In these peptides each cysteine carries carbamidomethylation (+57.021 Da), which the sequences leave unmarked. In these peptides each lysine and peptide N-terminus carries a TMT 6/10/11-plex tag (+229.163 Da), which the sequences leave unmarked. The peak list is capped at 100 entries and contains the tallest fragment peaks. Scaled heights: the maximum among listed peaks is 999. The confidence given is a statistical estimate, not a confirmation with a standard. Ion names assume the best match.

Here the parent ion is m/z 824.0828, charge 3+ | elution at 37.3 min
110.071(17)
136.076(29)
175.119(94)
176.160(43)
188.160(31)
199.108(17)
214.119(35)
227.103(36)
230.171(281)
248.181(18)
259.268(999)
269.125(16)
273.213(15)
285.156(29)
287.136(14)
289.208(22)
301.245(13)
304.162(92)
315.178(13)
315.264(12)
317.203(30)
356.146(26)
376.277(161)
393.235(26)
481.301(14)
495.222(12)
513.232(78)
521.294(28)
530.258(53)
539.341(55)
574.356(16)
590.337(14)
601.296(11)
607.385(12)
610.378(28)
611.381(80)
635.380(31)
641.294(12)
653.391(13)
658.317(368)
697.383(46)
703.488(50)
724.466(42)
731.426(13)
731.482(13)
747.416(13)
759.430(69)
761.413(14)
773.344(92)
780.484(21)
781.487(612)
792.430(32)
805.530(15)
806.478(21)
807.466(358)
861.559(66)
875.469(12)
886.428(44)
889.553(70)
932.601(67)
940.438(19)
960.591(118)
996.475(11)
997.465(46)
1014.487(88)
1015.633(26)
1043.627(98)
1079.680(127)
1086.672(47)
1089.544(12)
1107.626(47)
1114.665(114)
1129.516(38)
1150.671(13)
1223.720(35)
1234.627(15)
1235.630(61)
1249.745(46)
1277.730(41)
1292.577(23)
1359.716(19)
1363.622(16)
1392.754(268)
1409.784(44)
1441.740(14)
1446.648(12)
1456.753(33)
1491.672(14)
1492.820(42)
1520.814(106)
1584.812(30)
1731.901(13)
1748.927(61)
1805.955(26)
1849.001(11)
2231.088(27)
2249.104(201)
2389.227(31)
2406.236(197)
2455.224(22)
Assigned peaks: 175.119 y1, 304.162 y2, 530.258 y4, 601.296 y5, 658.317 y6, 773.344 y7, 886.428 y8, 1014.487 y9, 1129.516 y10, 1292.577 y11, 1363.622 y12, 317.203 b1, 731.482 b3, 889.553 b5, 960.591 b6, 1107.626 b7, 1456.753 b10, 1584.812 b11, 287.136 y2-17, 513.232 y4-17, 641.294 y6-17, 996.475 y9-18, 997.465 y9-17, 1446.648 y13-64, 1043.627 b7-64, 1114.665 b8-64, 1277.730 b9-64, 1392.754 b10-64, 1520.814 b11-64, 1748.927 b13-64, 1805.955 b14-64, 289.208 a1, 703.488 a3, 861.559 a5, 932.601 a6, 356.146 internal PEE, 136.076 imm. Y, 230.171 intact tag
Ranking:
- SGKGTAM[+15.9949]AYDQIDGAPEER, secure
Chemical formula: C98[13C]8H170N26[15N]2O37S
Intensity explained: 40%
Cleavages seen: 15 of 18
Source protein: Elongation factor Tu (tuf, P33166)
Order not fixed by the main ion series: G2-K3, G4-T5, P16-E17

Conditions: Material from Bacillus subtilis PY79 was analysed. Conditions of this sample: strain: PY79; material: mature spores; extract: high pH reversed-phase peptide fraction; fraction: 2. The digestion used trypsin. MS/MS acquired on Orbitrap Fusion.